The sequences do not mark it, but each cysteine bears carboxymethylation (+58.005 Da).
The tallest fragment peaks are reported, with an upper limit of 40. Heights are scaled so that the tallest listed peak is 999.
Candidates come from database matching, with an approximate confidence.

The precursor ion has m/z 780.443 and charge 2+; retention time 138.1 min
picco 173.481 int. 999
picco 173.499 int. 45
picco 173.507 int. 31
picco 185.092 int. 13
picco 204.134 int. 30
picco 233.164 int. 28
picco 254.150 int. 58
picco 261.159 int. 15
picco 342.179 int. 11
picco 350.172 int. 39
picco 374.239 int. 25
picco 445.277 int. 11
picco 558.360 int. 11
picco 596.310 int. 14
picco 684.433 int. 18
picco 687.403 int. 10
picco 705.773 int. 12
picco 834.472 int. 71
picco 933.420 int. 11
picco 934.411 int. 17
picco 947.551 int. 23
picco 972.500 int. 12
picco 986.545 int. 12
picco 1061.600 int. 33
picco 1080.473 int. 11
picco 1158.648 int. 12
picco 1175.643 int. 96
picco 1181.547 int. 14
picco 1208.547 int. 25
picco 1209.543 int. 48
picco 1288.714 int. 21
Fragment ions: 204.13 y2 +GK; 374.24 y4 +GI; 445.28 y5 +A; 558.36 y6 +L; 687.40 y7 +E; 834.47 y8 +F; 947.55 y9 +I; 1061.60 y10 +N; 1175.64 y11 +N; 1288.71 y12 +I; 254.15 b3-H2O; 596.31 b6-NH3; 342.18 int INN
Peptide: ASLINNIFELAGIGK
Probability correct: 0.99
Molecular formula: C71H118N18O21; Intensity explained: 23%; Backbone bonds with an ion: 10 of 14; Neutral mass: 1558.871 Da; Order not shown by the fragments: A1-L3, G12-I13, G14-K15

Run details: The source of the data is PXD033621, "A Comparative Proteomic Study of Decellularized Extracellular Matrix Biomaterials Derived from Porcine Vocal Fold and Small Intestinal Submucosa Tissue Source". Species sampled: Sus scrofa. The sample: material: vocal fold; treatment: decellularized. Proteolysis was carried out with trypsin. The instrument used was Orbitrap Fusion.